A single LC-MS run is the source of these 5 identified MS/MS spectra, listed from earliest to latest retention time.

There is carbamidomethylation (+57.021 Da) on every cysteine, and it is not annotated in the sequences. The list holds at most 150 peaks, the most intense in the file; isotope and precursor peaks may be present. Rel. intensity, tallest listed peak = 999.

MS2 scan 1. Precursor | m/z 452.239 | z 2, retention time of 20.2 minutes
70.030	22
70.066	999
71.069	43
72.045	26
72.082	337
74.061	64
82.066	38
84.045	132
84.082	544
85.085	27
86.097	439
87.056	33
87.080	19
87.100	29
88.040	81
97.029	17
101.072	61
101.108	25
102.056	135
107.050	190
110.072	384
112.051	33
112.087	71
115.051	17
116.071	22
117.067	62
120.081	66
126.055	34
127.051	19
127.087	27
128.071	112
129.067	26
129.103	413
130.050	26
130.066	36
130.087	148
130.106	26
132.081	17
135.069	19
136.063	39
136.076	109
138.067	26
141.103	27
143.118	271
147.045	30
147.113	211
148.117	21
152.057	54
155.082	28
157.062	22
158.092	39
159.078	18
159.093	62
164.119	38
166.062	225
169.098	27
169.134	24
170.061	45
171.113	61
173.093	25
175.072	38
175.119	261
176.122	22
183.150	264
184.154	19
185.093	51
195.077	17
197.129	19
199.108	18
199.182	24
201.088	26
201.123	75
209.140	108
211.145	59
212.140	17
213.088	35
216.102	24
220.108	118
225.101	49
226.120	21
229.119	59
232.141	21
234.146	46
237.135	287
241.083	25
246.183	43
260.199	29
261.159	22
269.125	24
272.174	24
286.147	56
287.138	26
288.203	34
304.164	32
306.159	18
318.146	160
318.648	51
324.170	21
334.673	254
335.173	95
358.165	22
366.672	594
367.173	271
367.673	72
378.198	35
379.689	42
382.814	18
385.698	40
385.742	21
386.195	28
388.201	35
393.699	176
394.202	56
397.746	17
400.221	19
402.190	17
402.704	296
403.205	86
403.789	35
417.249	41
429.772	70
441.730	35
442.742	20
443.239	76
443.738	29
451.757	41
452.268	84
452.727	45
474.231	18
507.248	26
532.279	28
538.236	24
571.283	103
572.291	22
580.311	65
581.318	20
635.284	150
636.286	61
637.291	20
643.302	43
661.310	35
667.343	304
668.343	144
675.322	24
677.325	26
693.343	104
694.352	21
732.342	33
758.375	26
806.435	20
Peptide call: VHSYLER, high
Matched intensity: 30%
Peak identities:
72.082  immonium V
84.045  immonium E-18
86.097  immonium L/I
87.100  immonium L/I iso1
102.056  immonium E
110.072  immonium H
112.087  immonium R-17
136.076  immonium Y
158.092  y1-17
175.119  y1
176.122  y1 iso1
209.140  a2
237.135  b2
287.138  y2-17
304.164  y2
306.159  b3-18
324.170  b3
393.699  y6-18^2
394.202  y6-18^2 iso1
400.221  y3-17
402.704  y6^2
403.205  y6^2 iso1
417.249  y3
443.239  prec-18^2
443.738  prec-18^2 iso1
580.311  y4
581.318  y4 iso1
667.343  y5
668.343  y5 iso1

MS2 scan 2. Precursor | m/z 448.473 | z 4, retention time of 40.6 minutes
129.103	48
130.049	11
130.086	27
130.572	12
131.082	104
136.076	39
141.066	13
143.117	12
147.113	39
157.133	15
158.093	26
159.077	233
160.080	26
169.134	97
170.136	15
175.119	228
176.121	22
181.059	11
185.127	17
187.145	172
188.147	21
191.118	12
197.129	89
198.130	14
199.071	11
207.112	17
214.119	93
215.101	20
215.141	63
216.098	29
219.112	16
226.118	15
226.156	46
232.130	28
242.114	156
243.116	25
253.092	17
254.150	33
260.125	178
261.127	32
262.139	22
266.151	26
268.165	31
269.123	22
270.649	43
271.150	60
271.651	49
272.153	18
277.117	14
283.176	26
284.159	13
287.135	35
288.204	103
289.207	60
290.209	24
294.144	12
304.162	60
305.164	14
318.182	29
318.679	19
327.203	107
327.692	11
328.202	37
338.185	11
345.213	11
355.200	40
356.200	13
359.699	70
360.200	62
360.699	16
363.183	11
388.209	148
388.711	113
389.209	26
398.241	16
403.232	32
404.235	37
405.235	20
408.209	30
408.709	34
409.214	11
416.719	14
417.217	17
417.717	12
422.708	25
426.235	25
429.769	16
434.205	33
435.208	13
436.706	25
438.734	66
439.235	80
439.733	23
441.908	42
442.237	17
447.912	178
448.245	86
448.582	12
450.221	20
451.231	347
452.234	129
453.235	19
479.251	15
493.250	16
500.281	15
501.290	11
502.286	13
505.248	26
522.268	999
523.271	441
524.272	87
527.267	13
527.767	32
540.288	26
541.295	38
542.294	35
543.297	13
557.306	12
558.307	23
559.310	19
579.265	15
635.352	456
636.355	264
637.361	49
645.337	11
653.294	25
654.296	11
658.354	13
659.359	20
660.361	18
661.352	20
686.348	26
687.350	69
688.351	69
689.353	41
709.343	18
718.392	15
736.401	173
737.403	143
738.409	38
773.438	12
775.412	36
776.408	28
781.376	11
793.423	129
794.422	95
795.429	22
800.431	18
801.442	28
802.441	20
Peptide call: FSVTHHYLVQESTDK, fairly high
Matched intensity: 8%
Peak identities:
129.103  y1-18
130.086  y1-17
136.076  immonium Y
147.113  y1
207.112  a2
262.139  y2
363.183  y3
417.217  b4-18
436.706  b7^2
450.221  y4
451.231  y8-18^2
493.250  b8^2
579.265  y5
709.343  b6
Another precursor seems to contribute: TGTLAFER [z=2] - b2 159.077, y1 175.119, b3 260.125, y2 304.162, y4 522.268, y5 635.352, y6 736.401, y7 793.423

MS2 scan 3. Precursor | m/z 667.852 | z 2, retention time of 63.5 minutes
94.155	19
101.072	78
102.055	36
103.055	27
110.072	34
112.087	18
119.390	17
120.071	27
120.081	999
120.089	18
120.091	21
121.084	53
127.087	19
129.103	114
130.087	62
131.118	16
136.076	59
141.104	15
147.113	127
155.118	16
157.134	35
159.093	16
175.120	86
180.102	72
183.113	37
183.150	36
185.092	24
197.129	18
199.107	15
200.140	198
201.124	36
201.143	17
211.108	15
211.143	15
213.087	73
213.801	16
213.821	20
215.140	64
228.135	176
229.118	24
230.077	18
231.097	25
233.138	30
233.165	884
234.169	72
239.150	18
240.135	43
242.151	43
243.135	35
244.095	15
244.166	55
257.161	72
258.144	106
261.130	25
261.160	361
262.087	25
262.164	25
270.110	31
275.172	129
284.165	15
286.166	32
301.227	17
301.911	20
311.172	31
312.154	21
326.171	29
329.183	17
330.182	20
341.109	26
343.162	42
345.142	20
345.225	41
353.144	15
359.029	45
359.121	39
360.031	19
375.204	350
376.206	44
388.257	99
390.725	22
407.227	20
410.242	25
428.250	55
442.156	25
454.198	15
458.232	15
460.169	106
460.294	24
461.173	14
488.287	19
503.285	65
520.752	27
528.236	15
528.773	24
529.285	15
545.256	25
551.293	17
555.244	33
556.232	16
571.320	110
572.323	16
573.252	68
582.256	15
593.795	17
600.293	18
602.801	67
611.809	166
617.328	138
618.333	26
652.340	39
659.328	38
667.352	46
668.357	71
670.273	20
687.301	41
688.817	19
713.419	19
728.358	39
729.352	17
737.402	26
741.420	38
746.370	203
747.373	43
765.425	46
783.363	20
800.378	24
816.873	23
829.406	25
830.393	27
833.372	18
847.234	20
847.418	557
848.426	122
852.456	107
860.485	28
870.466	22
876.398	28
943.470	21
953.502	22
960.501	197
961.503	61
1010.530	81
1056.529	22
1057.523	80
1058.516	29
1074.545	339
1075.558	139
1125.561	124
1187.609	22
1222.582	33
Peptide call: FLNLTENDIQK, high
Matched intensity: 69%
Peak identities:
101.072  immonium Q
102.055  immonium E
120.081  immonium F
121.084  immonium F iso1
129.103  y1-18
130.087  y1-17
147.113  y1
197.129  int LT-18
200.140  int LN-28
201.124  int DI-28
201.143  int LN-28 iso1
213.087  int TE-18
215.140  int LT
228.135  int LN
229.118  int DI
230.077  int ND
231.097  int TE
233.165  a2
234.169  a2 iso1
242.151  int IQ
244.095  int EN
257.161  y2-18
258.144  y2-17
261.160  b2
262.164  b2 iso1
275.172  y2
311.172  int NLT-18
329.183  int NLT
341.109  int END-18
343.162  int NDI
345.142  int TEN
359.121  int END
375.204  b3
376.206  b3 iso1
388.257  y3
460.169  int TEND
460.294  a4
461.173  int TEND iso1
488.287  b4
503.285  y4
528.773  y9-18^2
571.320  b5-18
572.323  b5-18 iso1
617.328  y5
618.333  y5 iso1
728.358  y6-18
746.370  y6
747.373  y6 iso1
829.406  y7-18
830.393  y7-17
847.418  y7
848.426  y7 iso1
943.470  y8-17
960.501  y8
961.503  y8 iso1
1056.529  y9-18
1057.523  y9-17
1074.545  y9

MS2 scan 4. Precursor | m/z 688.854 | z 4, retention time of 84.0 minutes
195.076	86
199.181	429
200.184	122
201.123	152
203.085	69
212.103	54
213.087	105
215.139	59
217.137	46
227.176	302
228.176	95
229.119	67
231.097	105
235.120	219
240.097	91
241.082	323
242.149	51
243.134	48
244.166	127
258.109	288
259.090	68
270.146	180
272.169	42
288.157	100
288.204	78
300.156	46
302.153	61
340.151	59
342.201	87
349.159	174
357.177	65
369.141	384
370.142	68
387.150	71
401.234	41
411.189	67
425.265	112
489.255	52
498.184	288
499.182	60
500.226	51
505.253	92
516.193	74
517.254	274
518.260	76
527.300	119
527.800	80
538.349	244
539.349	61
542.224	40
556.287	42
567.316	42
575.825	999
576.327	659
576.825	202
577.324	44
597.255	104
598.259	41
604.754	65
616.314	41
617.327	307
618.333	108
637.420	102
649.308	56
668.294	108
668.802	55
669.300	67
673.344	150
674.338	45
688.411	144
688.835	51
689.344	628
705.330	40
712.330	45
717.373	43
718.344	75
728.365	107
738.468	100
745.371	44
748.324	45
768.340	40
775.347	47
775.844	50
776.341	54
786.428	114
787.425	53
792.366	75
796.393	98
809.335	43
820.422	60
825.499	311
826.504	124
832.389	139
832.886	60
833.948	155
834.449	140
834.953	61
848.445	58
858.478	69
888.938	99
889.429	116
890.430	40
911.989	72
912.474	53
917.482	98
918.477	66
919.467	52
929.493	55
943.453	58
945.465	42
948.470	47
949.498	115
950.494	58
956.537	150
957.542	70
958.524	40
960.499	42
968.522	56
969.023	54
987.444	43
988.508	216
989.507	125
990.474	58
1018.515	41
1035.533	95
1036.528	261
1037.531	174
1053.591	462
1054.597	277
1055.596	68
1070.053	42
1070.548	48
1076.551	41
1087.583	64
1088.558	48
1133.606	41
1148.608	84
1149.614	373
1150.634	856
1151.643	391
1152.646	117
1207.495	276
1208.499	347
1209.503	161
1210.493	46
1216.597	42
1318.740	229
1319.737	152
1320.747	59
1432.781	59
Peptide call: EEQEVAMLGVPHNPAPPMSTVIHIR, high
Matched intensity: 54%
Peak identities:
201.123  int TV
203.085  int AM
212.103  int NP
229.119  int EV
231.097  a2
235.120  int PH
240.097  int EQ-18
241.082  b2-18
258.109  int EQ
259.090  b2
270.146  int STV-18
288.157  int STV
288.204  y2
300.156  int EVA
302.153  int VAM
357.177  int QEV
369.141  b3-18
370.142  b3-18 iso1
387.150  b3
425.265  y3
498.184  b4-18
499.182  b4-18 iso1
516.193  b4
517.254  int PHNPA
518.260  int PHNPA iso1
527.300  y9^2
527.800  y9^2 iso1
538.349  y4
539.349  y4 iso1
567.316  y10-17^2
575.825  y10^2
576.327  y10^2 iso1
576.825  y10^2 iso2
577.324  y10^2 iso3
597.255  b5-18
598.259  b5-18 iso1
637.420  y5
668.294  b6-18
669.300  b6-18 iso1
738.468  y6
825.499  y7
826.504  y7 iso1
833.948  y15^2
834.449  y15^2 iso1
834.953  y15^2 iso2
911.989  y17^2
956.537  y8
957.542  y8 iso1
968.522  y18^2
969.023  y18^2 iso1
987.444  b9
1053.591  y9
1054.597  y9 iso1
1055.596  y9 iso2
1133.606  y10-17
1150.634  y10
1151.643  y10 iso1
1152.646  y10 iso2
1318.740  y12
1319.737  y12 iso1
1320.747  y12 iso2
1432.781  y13

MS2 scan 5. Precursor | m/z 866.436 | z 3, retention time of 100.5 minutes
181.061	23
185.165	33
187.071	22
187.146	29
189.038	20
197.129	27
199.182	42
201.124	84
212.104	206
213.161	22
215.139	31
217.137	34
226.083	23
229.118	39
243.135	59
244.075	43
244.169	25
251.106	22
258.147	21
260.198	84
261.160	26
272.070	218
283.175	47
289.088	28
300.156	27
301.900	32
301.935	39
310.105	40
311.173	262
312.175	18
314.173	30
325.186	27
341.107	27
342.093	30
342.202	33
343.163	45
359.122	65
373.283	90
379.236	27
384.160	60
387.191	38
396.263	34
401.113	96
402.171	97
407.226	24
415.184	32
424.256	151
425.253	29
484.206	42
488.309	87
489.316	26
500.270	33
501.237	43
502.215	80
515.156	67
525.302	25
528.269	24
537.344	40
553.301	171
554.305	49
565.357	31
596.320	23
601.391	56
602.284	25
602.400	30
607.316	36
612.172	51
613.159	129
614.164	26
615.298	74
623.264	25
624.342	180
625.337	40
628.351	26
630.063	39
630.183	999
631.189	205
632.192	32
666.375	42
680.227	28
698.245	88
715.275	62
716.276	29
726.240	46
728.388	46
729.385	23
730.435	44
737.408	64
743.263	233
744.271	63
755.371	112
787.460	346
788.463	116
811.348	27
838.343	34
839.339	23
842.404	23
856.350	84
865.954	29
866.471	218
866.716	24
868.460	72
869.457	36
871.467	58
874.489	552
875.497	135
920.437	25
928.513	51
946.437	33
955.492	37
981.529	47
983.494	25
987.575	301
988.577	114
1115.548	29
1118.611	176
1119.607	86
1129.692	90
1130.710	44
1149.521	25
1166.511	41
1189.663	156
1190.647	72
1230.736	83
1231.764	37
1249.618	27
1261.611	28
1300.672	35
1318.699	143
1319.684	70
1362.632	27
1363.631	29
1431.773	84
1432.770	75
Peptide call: [Gln->pyro-Glu]-QCENDIIPNVLEAMISGELDILK, high
Matched intensity: 68%
Peak identities:
185.165  int VL-28
187.071  int GE
187.146  y3^2
201.124  int IS
212.104  int PN
213.161  int VL
215.139  int LE-28
229.118  int DI
243.135  int LE
244.075  a2
258.147  int ISG
260.198  y2
272.070  b2
300.156  int GEL
311.173  int PNV
312.175  int PNV iso1
314.173  int LEA
325.186  int IPN
341.107  int END-18
342.202  int DII
343.163  int NDI
359.122  int END
373.283  y3
387.191  int ISGE
401.113  b3
415.184  int GELD
424.256  int IPNV
488.309  y4
489.316  y4 iso1
515.156  b4
553.301  int PNVLE
554.305  int PNVLE iso1
601.391  y5
612.172  b5-18
613.159  b5-17
614.164  b5-17 iso1
630.183  b5
631.189  b5 iso1
632.192  b5 iso2
715.275  a6
716.276  a6 iso1
726.240  b6-17
730.435  y6
743.263  b6
744.271  b6 iso1
787.460  y7
788.463  y7 iso1
838.343  b7-18
839.339  b7-18 iso1
856.350  b7
871.467  y16^2
874.489  y8
875.497  y8 iso1
987.575  y9
988.577  y9 iso1
1118.611  y10
1119.607  y10 iso1
1166.511  b10
1189.663  y11
1261.611  b11-18
1300.672  y12-18
1318.699  y12
1431.773  y13
1432.770  y13 iso1

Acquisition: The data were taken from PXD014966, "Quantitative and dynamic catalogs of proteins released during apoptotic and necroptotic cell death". Species: Homo sapiens. Conditions of this sample: time: 3 h; method: label-free. Protease used: trypsin. Ion dissociation was performed by HCD.